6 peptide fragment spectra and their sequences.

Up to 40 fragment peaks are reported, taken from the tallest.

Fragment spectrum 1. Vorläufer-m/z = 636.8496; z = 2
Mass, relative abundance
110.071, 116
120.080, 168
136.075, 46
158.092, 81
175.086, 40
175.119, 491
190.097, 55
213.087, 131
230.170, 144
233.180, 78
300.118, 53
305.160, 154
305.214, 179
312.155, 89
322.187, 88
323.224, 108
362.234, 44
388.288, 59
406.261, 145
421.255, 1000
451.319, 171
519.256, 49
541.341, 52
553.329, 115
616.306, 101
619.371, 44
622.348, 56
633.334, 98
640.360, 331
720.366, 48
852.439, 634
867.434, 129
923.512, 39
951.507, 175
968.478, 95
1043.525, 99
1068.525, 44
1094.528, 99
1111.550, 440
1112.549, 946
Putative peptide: (tmtpro)-TFSPDVFR (confidence 99%)
Calculated mass: 1271.6835 Da; Mass error: +0.9 ppm; Source protein: Probable cysteine--tRNA ligase, mitochondrial (Cars2, Q8BYM8); Position in protein: 319-326
Peak identities: [(120.080, "imm F"), (158.092, "y1-NH3+"), (175.119, "y1+"), (213.087, "int PD"), (300.118, "int SPD"), (305.160, "y2-NH3+"), (305.214, "cleaved tag"), (312.155, "int PDV"), (322.187, "y2+"), (406.261, "b1+"), (421.255, "y3+"), (519.256, "y4-NH3+"), (553.329, "b2+"), (616.306, "y5-NH3+"), (622.348, "b3-H2O+"), (633.334, "y5+"), (640.360, "b3+"), (720.366, "y6+"), (852.439, "b5+"), (867.434, "y7+"), (923.512, "a6+"), (951.507, "b6+")]

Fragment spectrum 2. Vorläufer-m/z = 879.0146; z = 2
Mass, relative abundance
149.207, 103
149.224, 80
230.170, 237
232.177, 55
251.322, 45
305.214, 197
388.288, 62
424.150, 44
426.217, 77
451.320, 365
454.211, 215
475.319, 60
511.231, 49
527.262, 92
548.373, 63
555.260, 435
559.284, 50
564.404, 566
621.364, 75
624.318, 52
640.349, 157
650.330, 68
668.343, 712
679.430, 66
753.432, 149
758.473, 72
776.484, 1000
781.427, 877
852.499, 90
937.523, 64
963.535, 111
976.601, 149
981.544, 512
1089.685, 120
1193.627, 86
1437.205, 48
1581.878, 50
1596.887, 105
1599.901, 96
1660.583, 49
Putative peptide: [+304.2071]-C[+45.9877]TLLVTPDLK[+304.2071] (confidence 90%)
Source protein: Myomesin 2 (Myom2, Q14BI5); Position in protein: 299-308
Peak identities: [(305.214, "cleaved tag"), (426.217, "a1+"), (451.320, "y1+"), (454.211, "b1+"), (527.262, "a2+"), (555.260, "b2+"), (564.404, "y2+"), (640.349, "a3+"), (650.330, "b3-H2O+"), (668.343, "b3+"), (679.430, "y3+"), (753.432, "a4+"), (758.473, "y4-H2O+"), (776.484, "y4+"), (781.427, "b4+"), (963.535, "b6-H2O+"), (976.601, "y6+"), (981.544, "b6+"), (1089.685, "y7+"), (1193.627, "b8+")]

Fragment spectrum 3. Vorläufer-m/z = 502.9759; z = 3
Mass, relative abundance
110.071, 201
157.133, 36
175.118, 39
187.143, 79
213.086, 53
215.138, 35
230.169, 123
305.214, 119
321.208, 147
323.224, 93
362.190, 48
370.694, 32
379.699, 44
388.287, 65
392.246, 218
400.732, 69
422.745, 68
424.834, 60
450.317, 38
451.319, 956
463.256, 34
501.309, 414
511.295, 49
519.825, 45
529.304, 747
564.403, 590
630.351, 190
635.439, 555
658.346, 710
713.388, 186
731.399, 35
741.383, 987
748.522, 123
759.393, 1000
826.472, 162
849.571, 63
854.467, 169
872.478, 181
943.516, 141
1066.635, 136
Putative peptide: (tmtpro)-SHETLAIK(tmtpro) (confidence 99%)
Calculated mass: 1505.9063 Da; Mass error: -0.3 ppm; Source protein: Titin (Ttn, A2ASS6); Position in protein: 34778-34785
Peak identities: [(110.071, "imm H"), (187.143, "int TL-CO"), (215.138, "int TL"), (305.214, "cleaved tag"), (392.246, "b1+"), (451.319, "y1+"), (463.256, "b6-H2O++"), (501.309, "a2+"), (511.295, "b2-H2O+"), (529.304, "b2+"), (564.403, "y2+"), (630.351, "a3+"), (635.439, "y3+"), (658.346, "b3+"), (731.399, "a4+"), (741.383, "b4-H2O+"), (748.522, "y4+"), (759.393, "b4+"), (849.571, "y5+"), (854.467, "b5-H2O+"), (872.478, "b5+"), (943.516, "b6+")]

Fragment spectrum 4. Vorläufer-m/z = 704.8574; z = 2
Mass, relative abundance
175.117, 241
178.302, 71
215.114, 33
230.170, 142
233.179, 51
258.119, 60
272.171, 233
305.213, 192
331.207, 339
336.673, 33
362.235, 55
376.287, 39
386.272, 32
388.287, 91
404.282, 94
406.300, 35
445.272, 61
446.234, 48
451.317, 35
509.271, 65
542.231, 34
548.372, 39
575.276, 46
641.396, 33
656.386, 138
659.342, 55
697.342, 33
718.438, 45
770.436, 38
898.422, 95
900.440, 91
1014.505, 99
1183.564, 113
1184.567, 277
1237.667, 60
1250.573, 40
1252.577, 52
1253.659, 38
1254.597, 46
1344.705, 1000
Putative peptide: (tmtpro)-GM(ox)PVEEDVGR (confidence 99%)
Calculated mass: 1407.6989 Da; Mass error: +1.0 ppm; Source protein: Sodium-coupled neutral amino acid transporter 7 (Slc38a7, Q8BWH0); Position in protein: 357-366
Peak identities: [(175.117, "y1+"), (215.114, "y2-NH3+"), (305.213, "cleaved tag"), (331.207, "y3+"), (362.235, "b1+"), (445.272, "b2-CH4SO+"), (446.234, "y4+"), (509.271, "b2+"), (575.276, "y5+"), (641.396, "b4-CH4SO+"), (770.436, "b5-CH4SO+"), (900.440, "y8+"), (1014.505, "b7-CH4SO+")]

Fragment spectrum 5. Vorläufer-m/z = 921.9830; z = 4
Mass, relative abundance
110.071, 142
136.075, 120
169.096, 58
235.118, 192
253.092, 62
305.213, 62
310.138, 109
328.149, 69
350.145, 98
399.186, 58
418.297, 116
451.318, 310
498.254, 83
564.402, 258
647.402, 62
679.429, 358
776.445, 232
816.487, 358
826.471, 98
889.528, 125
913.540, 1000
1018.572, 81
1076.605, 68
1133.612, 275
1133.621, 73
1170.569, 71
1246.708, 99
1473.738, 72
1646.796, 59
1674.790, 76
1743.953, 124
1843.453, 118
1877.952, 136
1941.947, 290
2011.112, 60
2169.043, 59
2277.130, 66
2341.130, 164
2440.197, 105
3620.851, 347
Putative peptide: (tmtpro)-LGTAEIEDAM(ox)ADHPAVPETAVIGYPHDIK(tmtpro) (confidence 99%)
Calculated mass: 3683.9002 Da; Mass error: +0.7 ppm; Source protein: Acetyl-coenzyme A synthetase 2-like, mitochondrial (Acss1, Q99NB1); Position in protein: 553-581
Peak identities: [(110.071, "imm H"), (136.075, "imm Y"), (169.096, "int PA"), (235.118, "int HP"), (253.092, "int DH"), (305.213, "cleaved tag"), (310.138, "int PET-H2O"), (328.149, "int PET"), (350.145, "int DHP"), (399.186, "int PETA"), (418.297, "b1+"), (451.318, "y1+"), (498.254, "int PETAV"), (564.402, "y2+"), (647.402, "b4+"), (679.429, "y3+"), (776.445, "b5+"), (816.487, "y4+"), (889.528, "b6+"), (913.540, "y5+"), (1018.572, "b7+"), (1076.605, "y6+"), (1133.621, "y7+"), (1170.569, "b20++"), (1246.708, "y8+"), (1473.738, "b12-CH4SO+"), (1646.796, "a13+"), (1674.790, "b13+"), (1743.953, "y13+"), (1877.952, "b16-CH4SO+"), (1941.947, "b16+"), (2011.112, "y16+")]

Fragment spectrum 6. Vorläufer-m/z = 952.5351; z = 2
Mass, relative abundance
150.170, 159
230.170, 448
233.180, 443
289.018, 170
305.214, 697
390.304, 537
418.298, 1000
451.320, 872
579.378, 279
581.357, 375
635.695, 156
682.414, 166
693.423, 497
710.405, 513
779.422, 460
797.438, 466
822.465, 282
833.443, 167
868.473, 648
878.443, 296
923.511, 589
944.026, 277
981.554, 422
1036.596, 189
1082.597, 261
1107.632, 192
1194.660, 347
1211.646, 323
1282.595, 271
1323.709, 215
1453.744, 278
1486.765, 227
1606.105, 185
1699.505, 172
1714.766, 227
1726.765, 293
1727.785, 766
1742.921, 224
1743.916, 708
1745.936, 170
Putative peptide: (tmtpro)-LYESALTENQK(tmtpro) (confidence 99%)
Calculated mass: 1903.0548 Da; Mass error: +0.5 ppm; Source protein: Protein phosphatase 1 regulatory subunit 12B (Ppp1r12b, Q8BG95); Position in protein: 879-889
Peak identities: [(305.214, "cleaved tag"), (390.304, "a1+"), (418.298, "b1+"), (451.320, "y1+"), (579.378, "y2+"), (581.357, "b2+"), (682.414, "a3+"), (693.423, "y3+"), (710.405, "b3+"), (779.422, "b4-H2O+"), (797.438, "b4+"), (822.465, "y4+"), (868.473, "b5+"), (923.511, "y5+"), (944.026, "prec-NH3++"), (981.554, "b6+"), (1036.596, "y6+"), (1082.597, "b7+"), (1107.632, "y7+"), (1194.660, "y8+"), (1211.646, "b8+"), (1323.709, "y9+"), (1453.744, "b10+"), (1486.765, "y10+")]

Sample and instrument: The sample comes from Mus musculus. The digest was prepared with trypsin. Measurements were performed with Orbitrap Fusion Lumos as the instrument.